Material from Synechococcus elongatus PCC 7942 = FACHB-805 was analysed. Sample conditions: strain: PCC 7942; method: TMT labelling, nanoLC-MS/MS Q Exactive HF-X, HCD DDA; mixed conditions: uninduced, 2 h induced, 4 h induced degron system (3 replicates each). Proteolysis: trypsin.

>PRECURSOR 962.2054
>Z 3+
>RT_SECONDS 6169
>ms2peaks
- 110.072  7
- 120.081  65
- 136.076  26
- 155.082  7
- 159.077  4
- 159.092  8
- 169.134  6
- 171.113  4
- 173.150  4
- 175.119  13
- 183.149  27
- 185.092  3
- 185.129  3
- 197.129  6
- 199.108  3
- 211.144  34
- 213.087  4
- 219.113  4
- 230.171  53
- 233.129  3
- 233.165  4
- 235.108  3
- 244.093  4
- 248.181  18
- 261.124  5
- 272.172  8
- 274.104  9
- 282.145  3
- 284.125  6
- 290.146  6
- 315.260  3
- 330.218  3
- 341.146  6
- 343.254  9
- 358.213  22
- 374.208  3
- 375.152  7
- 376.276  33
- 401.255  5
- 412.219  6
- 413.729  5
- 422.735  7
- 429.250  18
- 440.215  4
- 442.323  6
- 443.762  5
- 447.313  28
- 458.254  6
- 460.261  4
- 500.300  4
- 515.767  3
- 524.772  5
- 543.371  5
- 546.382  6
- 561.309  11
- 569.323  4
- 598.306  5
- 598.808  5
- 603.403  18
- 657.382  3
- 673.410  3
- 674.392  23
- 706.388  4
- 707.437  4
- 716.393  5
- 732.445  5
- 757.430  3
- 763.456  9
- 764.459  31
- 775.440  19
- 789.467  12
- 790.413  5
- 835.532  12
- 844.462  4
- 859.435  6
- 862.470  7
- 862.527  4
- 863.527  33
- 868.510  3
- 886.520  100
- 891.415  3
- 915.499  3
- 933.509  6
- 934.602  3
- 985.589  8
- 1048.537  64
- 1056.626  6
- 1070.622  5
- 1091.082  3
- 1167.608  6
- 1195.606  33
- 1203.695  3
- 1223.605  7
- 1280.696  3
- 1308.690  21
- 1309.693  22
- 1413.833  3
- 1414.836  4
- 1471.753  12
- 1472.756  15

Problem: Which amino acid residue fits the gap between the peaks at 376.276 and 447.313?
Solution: The difference is 71.037, which corresponds to alanine (A), residue mass 71.037.

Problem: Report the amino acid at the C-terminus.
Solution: The residue is lysine (K).

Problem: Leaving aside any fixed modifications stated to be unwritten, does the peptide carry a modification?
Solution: Yes (a TMT 6/10/11-plex tag on the N-terminus and a TMT 6/10/11-plex tag on K23).

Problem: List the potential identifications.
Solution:
- (tmt)-ETTLTSADFIYPLFAVPGEGVAK(tmt) | good, 90%

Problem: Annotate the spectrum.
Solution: immonium F 120.081 | immonium Y 136.076 | int(PG) 155.082 | int(SA) 159.077 | int(VP-CO) 169.134 | int(AV) 171.113 | int(PL-CO) 183.149 | int(VP) 197.129 | int(PL) 211.144 | int(FA) 219.113 | whole tag 230.171 | int(YP-CO) 233.129 | int(GEG) 244.093 | int(YP) 261.124 | int(SAD) 274.104 | int(PGE) 284.125 | int(PGEG) 341.146 | y5-NH3++ 358.213 | int(IYP) 374.208 | int(TSAD) 375.152 | y1 376.276 | int(PLFA) 429.250 | int(PGEGV) 440.215 | y7++ 443.762 | y2 447.313 | b2 460.261 | y3 546.382 | b3 561.309 | y4 603.403 | b4 674.392 | y5 732.445 | b5-H2O 757.430 | b5 775.440 | y6 789.467 | b6-H2O 844.462 | b6 862.470 | y7-H2O 868.510 | y7 886.520 | b7-H2O 915.499 | b7 933.509 | y8 985.589 | b8 1048.537 | y9 1056.626 | a9 1167.608 | b9 1195.606 | y10 1203.695 | a10 1280.696 | b10 1308.690 | b10 M+1 1309.693 | y12 1413.833 | y12 M+1 1414.836 | b11 1471.753 | b11 M+1 1472.756

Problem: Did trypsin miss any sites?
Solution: No, none.

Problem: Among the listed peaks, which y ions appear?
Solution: y1, y2, y3, y4, y5, y6, y7, y8, y9, y10 and y12.

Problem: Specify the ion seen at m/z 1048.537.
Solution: The ion b8 accounts for m/z 1048.537: the first 8 residues (ETTLTSAD), charge 1+.

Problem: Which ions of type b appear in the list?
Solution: b2, b3, b4, b5, b6, b7, b8, b9, b10 and b11.